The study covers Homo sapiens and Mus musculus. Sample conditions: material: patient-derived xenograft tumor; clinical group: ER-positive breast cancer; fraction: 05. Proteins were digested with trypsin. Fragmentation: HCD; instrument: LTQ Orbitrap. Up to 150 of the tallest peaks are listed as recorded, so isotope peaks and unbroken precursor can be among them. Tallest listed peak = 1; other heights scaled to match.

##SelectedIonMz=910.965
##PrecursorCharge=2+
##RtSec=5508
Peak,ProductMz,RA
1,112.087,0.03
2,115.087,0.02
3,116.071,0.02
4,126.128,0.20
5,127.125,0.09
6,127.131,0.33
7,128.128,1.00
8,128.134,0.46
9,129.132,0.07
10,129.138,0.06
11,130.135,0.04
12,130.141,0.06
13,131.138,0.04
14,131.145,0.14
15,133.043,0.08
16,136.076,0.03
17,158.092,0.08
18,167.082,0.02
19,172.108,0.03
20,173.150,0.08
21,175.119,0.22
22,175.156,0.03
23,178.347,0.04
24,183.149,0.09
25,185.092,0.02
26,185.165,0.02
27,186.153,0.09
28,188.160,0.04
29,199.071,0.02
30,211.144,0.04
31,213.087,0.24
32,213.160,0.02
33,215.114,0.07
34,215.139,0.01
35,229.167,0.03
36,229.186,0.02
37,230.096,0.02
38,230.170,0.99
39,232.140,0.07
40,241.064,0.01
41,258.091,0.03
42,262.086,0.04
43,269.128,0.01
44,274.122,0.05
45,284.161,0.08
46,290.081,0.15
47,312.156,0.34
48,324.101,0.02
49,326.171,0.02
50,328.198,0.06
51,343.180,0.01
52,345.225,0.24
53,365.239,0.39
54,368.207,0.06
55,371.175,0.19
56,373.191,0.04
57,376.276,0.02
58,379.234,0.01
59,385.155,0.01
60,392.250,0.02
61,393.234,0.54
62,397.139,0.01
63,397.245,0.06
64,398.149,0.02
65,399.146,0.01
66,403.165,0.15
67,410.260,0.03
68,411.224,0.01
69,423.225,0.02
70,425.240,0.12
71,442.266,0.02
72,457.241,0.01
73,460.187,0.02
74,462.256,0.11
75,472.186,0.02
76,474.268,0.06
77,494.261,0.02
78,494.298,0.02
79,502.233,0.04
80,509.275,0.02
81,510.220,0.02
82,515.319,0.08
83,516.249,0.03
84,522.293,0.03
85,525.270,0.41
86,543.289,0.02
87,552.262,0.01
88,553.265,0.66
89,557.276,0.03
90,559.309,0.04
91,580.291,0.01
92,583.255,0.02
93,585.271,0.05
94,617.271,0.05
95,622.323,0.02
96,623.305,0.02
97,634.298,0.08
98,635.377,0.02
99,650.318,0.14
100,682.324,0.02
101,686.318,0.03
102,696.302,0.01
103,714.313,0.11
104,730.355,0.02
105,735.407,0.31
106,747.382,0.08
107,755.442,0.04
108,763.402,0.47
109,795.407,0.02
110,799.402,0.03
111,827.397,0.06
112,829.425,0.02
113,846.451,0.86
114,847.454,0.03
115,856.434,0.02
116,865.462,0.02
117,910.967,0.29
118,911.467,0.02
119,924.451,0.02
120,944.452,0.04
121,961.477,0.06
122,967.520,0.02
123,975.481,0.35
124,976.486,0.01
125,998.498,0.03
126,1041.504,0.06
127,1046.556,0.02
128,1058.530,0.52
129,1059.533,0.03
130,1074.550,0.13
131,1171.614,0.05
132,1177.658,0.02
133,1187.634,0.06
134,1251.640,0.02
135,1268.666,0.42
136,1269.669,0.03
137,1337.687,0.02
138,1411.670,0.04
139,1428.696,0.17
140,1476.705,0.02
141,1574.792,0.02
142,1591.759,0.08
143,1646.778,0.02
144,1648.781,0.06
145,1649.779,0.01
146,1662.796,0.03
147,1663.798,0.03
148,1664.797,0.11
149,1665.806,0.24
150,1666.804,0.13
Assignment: [TMT6plex]-YC[Carbamidomethyl]PIPDVLC[Carbamidomethyl]ELGR (very high)
Mods: a TMT 6/10/11-plex tag on the N-terminus, carbamidomethylation on C2 and carbamidomethylation on C9 | Molecular formula: C77[13C]4H130N19[15N]O23S2 | Monoisotopic mass: 1819.9164 Da | Cleavages seen: 12 of 12 | Taxon: Homo sapiens | Precursor neutral mass: 1819.915 Da | Order taken from the database: none
Annotated peaks: imm(R-NH3) at 112.087 | reporter at 126.128 | reporter at 127.125 | reporter at 127.131 | reporter at 128.128 | reporter at 128.134 | reporter at 129.132 | reporter at 129.138 | reporter at 130.135 | reporter at 130.141 | reporter at 131.138 | reporter at 131.145 | imm(C(cam)) at 133.043 | imm(Y) at 136.076 | y1-NH3 at 158.092 | y1 at 175.119 | int(PI-CO) at 183.149 | int(PD-CO) at 185.092 | int(VL-CO) at 185.165 | int(PI) at 211.144 | int(PD) at 213.087 | int(VL) at 213.160 | y2-NH3 at 215.114 | int(C[Carbamidomethyl]P-CO) at 230.096 | tag ion at 230.170 | y2 at 232.140 | int(C[Carbamidomethyl]P) at 258.091 | int(C[Carbamidomethyl]E-CO) at 262.086 | int(LC[Carbamidomethyl]) at 274.122 | int(C[Carbamidomethyl]E) at 290.081 | int(PDV) at 312.156 | int(IPD) at 326.171 | y3-NH3 at 328.198 | y3 at 345.225 | a1 at 365.239 | int(C[Carbamidomethyl]PI) at 371.175 | int(VLC[Carbamidomethyl]) at 373.191 | int(LC[Carbamidomethyl]E-H2O) at 385.155 | b1 at 393.234 | int(LC[Carbamidomethyl]E) at 403.165 | int(PIPD) at 423.225 | int(IPDV) at 425.240 | y4-NH3 at 457.241 | int(C[Carbamidomethyl]ELG) at 460.187 | y4 at 474.268 | int(VLC[Carbamidomethyl]E) at 502.233 | int(LC[Carbamidomethyl]EL) at 516.249 | int(PIPDV) at 522.293 | a2 at 525.270 | b2 at 553.265 | int(PDVLC[Carbamidomethyl]) at 585.271 | y5-NH3 at 617.271 | a3 at 622.323 | y5 at 634.298 | int(PIPDVL) at 635.377 | b3 at 650.318 | int(PDVLC[Carbamidomethyl]E) at 714.313 | y6-NH3 at 730.355 | a4 at 735.407 | y6 at 747.382 | b4 at 763.402 | y7-NH3 at 829.425 | y7 at 846.451 | y7 isotope at 847.454 | parent^2+ at 910.967 | parent^2+ isotope at 911.467 | y8-NH3 at 944.452 | y8 at 961.477 | b6 at 975.481 | b6 isotope at 976.486 | y9-NH3 at 1041.504 | a7 at 1046.556 | y9 at 1058.530 | y9 isotope at 1059.533 | b7 at 1074.550 | y10 at 1171.614 | b8 at 1187.634 | y11-NH3 at 1251.640 | y11 at 1268.666 | y11 isotope at 1269.669 | y12-NH3 at 1411.670 | y12 at 1428.696 | b10 at 1476.705